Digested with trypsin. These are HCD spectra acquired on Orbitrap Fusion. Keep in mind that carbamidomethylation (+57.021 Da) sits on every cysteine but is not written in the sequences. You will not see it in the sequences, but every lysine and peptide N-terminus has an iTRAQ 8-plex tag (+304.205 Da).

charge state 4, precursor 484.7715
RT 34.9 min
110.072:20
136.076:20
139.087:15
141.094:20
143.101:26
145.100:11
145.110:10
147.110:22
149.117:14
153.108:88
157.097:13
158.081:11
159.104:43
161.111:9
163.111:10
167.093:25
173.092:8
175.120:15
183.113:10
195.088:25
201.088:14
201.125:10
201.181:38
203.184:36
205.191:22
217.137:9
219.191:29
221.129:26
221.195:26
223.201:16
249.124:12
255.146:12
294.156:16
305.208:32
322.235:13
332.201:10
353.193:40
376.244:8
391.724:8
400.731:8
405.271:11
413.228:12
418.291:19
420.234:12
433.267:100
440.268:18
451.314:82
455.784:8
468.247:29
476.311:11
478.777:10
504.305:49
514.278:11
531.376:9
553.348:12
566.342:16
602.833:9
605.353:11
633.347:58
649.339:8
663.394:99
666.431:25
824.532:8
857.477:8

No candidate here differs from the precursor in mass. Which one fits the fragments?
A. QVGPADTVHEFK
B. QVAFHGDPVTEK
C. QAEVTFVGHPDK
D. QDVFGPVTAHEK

C - QAEVTFVGHPDK. Matches (b and y ions) = 2 for A, 2 for B, 11 for C and 2 for D.

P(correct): 99%
Assigned peaks:
immonium H	110.072
int VGH	294.156
y3²⁺	332.201
y4-H2O²⁺	391.724
y4²⁺	400.731
a1	405.271
y5-H2O²⁺	420.234
b1	433.267
y1	451.314
a2	476.311
y6²⁺	478.777
b2	504.305
y2	566.342
y8²⁺	602.833
a3	605.353
b3	633.347
y3	663.394
y5	857.477